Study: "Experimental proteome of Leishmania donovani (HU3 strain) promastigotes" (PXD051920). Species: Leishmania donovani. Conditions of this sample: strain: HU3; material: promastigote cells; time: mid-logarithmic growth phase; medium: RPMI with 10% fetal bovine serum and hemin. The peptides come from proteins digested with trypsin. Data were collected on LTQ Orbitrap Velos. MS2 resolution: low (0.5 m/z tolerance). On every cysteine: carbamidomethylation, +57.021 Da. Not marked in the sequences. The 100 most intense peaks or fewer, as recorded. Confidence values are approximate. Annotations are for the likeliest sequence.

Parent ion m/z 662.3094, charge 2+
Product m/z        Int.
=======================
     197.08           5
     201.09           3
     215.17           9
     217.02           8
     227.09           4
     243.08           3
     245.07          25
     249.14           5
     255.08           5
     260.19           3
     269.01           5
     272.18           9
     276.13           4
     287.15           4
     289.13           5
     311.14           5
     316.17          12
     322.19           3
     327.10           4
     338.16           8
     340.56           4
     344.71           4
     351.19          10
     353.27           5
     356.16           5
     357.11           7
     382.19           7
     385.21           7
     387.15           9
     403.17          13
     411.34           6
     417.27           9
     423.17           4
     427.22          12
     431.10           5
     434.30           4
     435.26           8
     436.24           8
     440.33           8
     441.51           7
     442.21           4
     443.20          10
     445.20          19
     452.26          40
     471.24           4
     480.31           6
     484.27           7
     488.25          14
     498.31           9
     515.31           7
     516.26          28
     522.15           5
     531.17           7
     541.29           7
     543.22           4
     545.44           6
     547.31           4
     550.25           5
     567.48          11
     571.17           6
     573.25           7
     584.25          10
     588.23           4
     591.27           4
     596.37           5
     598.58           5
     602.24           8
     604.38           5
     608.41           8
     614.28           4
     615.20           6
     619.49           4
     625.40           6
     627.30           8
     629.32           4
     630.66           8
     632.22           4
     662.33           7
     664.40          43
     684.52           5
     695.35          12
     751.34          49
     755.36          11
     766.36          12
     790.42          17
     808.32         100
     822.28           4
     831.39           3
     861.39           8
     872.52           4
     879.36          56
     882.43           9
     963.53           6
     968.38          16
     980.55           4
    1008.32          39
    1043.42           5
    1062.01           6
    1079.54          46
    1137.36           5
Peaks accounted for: 289.13 -> y2; 452.26 -> y3; 664.40 -> y5; 751.34 -> y6; 808.32 -> y7; 879.36 -> y8; 440.33 -> y8++; 1008.32 -> y9; 1079.54 -> y10; 245.07 -> b2; 316.17 -> b3; 445.20 -> b4; 516.26 -> b5; 573.25 -> b6; 872.52 -> b9; 272.18 -> y2-NH3; 434.30 -> y3-H2O; 435.26 -> y3-NH3; 550.25 -> y4-NH3; 790.42 -> y7-H2O; 861.39 -> y8-H2O; 227.09 -> b2-H2O; 427.22 -> b4-H2O; 498.31 -> b5-H2O; 217.02 -> a2; 417.27 -> a4; 488.25 -> a5
Putative IDs:
* LMAEAGSPDYNR	confident
Formula: C55H86N16O20S | Error: +8.9 ppm | Explained intensity: 57% | Bonds covered: 8 of 11 | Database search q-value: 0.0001 | Residues the ladder does not order: L1-M2, P8-D9, N11-R12